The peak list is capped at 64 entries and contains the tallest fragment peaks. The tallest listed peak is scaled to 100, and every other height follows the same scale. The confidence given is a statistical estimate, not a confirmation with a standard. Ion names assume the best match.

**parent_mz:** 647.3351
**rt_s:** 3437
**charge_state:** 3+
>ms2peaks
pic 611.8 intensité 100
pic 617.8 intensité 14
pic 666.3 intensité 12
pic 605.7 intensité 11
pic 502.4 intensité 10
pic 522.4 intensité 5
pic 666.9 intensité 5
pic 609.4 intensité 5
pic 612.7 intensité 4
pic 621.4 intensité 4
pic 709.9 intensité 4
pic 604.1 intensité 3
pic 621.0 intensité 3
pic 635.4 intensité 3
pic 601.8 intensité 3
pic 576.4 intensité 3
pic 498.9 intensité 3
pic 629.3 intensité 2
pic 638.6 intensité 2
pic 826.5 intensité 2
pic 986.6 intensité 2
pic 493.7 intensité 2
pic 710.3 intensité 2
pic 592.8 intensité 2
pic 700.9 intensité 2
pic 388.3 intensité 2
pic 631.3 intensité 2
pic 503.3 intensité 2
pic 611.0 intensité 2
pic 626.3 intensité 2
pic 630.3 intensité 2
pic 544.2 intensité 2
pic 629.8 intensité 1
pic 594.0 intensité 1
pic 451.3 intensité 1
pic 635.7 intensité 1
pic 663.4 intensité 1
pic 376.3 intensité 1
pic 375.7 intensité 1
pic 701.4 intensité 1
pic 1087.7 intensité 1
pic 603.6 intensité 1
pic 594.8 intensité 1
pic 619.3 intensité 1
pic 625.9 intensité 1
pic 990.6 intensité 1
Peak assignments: [(522.4, "y2 +K(tmtpro)A"), (609.4, "y3 +S"), (576.4, "b3 +(tmtpro)-ASL"), (826.5, "b5 +SY"), (986.6, "b6 +C(cam)"), (493.7, "b6^2"), (601.8, "b8^2 +TD"), (666.3, "b9^2 +E"), (709.9, "b10^2 +S"), (592.8, "b8-H2O^2")]
Suggested sequence: (tmtpro)-ASLSYC(cam)TDESK(tmtpro)A
Assignment confidence: 90%
Molecular formula: C70[13C]14H136N16[15N]4O29S
Calculated monoisotopic mass: 1938.9854 Da
Explained intensity: 17%
Backbone bonds with an ion: 6 of 11
From protein: Lipoprotein (KY5_4690c, A0A291QDR2)
Position in protein: 165-176
Organism: Streptomyces formicae
Observed mass: 1938.983 Da

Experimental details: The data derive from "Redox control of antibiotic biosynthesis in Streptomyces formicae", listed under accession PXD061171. Species: Streptomyces formicae. Recorded for this sample: material: whole-cell biomass; medium: SFM agar; time: 5 days growth. For digestion, trypsin was used. The measurements used Orbitrap Eclipse as the mass spectrometer and CID for fragmentation. Fragment masses are of low resolution, good to about 0.5 m/z.